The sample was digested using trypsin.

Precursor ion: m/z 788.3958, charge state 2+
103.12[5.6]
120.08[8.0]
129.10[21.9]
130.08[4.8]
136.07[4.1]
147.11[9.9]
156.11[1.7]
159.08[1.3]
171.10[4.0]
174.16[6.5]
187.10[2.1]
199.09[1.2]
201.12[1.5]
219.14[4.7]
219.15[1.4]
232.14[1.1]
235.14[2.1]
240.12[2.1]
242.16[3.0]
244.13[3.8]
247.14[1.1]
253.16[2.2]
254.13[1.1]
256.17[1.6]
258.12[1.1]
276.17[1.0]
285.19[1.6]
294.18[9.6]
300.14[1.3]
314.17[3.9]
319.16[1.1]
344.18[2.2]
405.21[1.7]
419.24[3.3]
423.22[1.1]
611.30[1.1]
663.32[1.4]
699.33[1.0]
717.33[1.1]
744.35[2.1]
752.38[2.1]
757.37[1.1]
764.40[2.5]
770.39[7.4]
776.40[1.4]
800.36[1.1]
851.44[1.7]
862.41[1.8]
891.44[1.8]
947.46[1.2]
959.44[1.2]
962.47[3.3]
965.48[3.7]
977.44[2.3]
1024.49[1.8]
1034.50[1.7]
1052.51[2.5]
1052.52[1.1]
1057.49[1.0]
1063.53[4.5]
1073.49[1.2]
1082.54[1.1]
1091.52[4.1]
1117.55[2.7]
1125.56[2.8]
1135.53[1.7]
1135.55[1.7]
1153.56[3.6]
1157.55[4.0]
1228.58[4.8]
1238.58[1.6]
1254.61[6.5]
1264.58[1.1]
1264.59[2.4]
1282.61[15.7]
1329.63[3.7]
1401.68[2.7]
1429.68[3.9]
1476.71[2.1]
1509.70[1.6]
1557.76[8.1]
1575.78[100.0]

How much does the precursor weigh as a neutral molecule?
1574.777 Da, obtained as 2 × (m/z − 1.00728).

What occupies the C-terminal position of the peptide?
K = lysine.

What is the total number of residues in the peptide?
It has 13 residues.

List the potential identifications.
YVRPTFSNSTEFK
P(correct): 99%

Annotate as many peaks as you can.
120.08 [imm(F)], 129.10 [y1-18], 136.07 [imm(Y)], 235.14 [a2], 276.17 [y2-18], 294.18 [y2], 405.21 [y3-18], 419.24 [b3], 423.22 [y3], 611.30 [y5], 764.40 [b6], 851.44 [b7], 947.46 [b8-18], 959.44 [y8], 965.48 [b8], 1034.50 [b9-18], 1052.52 [b9], 1135.55 [b10-18], 1153.56 [b10], 1157.55 [y10], 1254.61 [a11], 1264.59 [b11-18], 1282.61 [b11], 1401.68 [a12], 1429.68 [b12], 1575.78 [parent]

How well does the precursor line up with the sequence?
The theoretical m/z is 788.3937, which gives an error of +2.6 ppm.

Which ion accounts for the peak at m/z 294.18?
m/z 294.18 is assigned as y2, that is, the last 2 residues (FK), charge 1+.

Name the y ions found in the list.
y2, y3, y5, y8 and y10.

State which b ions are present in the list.
b3, b6, b7, b8, b9, b10, b11 and b12.